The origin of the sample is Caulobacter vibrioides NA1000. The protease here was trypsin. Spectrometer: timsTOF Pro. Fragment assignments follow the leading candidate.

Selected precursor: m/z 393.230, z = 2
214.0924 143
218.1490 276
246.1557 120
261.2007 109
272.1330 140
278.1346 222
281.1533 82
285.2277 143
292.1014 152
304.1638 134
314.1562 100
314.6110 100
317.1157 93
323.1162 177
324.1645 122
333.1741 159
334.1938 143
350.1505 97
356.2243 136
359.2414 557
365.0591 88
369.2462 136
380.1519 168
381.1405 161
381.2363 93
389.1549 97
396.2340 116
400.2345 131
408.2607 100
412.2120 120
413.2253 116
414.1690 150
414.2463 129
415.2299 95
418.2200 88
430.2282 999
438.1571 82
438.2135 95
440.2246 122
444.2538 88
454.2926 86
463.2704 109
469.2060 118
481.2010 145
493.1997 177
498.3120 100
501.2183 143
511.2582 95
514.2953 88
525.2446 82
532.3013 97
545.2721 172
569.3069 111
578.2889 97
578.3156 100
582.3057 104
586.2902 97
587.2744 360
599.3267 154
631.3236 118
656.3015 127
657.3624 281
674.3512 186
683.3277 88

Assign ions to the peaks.
218.1490,y2 +AK
333.1741,y3 +D
430.2282,y4 +P
657.3624,y6 +LN
356.2243,b3 +KLN
412.2120,y4-18

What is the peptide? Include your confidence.
1. KLNPDAK, 90%